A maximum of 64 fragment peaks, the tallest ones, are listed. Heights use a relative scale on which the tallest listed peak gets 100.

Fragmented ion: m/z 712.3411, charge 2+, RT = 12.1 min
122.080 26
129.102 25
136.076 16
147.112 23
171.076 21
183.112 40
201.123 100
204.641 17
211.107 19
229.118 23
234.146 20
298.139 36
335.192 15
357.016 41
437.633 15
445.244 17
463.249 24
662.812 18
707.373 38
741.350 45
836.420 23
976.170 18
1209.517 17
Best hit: EVSSNAEMIQTSK
Match confidence: 0.99
Modified residues: none
Molecular formula: C57H98N16O24S
Theoretical neutral mass: 1422.6661 Da
Precursor error: +1.1 ppm
Explained intensity: 57%
Bond coverage: 7 of 12
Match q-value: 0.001
Measured neutral mass: 1422.668 Da
Order not shown by the fragments: E1-V2, S3-A6, M8-I9
Identified fragments: [(201.123, "a2"), (707.373, "y6"), (298.139, "b3-H2O"), (129.102, "y1-H2O"), (463.249, "y4"), (229.118, "b2"), (147.112, "y1"), (836.420, "y7"), (234.146, "y2"), (211.107, "b2-H2O"), (445.244, "y4-H2O"), (335.192, "y3")]

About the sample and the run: The sample was prepared from Mus musculus. Digestion was done with trypsin. The spectra come from Q Exactive, and fragmentation was by HCD.